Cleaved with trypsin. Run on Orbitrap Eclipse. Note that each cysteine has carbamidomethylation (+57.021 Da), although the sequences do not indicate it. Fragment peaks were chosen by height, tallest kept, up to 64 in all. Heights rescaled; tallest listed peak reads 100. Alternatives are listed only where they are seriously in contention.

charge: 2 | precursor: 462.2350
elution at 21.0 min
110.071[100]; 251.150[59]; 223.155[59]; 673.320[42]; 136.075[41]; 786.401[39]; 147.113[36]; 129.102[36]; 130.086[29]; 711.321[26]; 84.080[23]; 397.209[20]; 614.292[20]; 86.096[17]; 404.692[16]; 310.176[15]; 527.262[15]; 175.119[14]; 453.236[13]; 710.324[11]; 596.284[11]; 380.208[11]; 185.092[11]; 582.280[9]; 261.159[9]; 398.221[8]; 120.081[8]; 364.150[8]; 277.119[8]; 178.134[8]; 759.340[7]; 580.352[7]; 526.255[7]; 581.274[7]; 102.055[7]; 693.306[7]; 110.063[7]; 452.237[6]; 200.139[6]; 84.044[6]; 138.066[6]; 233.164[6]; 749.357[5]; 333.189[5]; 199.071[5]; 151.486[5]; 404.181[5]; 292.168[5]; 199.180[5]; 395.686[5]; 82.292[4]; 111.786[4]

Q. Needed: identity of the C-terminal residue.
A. Lysine, K.

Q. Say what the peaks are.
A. immonium E-H2O at 84.044 | immonium K-NH3 at 84.080 | immonium L/I at 86.096 | immonium E at 102.055 | immonium H at 110.071 | immonium F at 120.081 | y(1)-H2O at 129.102 | y(1)-NH3 at 130.086 | immonium Y at 136.075 | y(1) at 147.113 | a(2) at 223.155 | internal-LF-CO at 233.164 | b(2) at 251.150 | internal-LF at 261.159 | internal-FE at 277.119 | y(2)-H2O at 292.168 | y(2) at 310.176 | internal-FES at 364.150 | b(3)-H2O at 380.208 | y(3) at 397.209 | b(3) at 398.221 | precursor-H2O++ at 453.236 | y(4) at 526.255 | b(4) at 527.262 | b(5)-H2O at 596.284 | b(5) at 614.292 | y(5) at 673.320 | b(6)-H2O at 759.340 | y(6) at 786.401

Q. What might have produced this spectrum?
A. HLFESYK
Assignment confidence: almost certain

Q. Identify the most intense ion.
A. m/z 110.071 is labelled immonium H, which refers to the immonium ion of histidine.

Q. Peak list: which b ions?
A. b2, b3, b4 and b5.

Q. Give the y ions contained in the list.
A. y1, y2, y3, y4, y5 and y6.

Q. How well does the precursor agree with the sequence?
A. The deviation from the calculated m/z of 462.2347 is +0.6 ppm.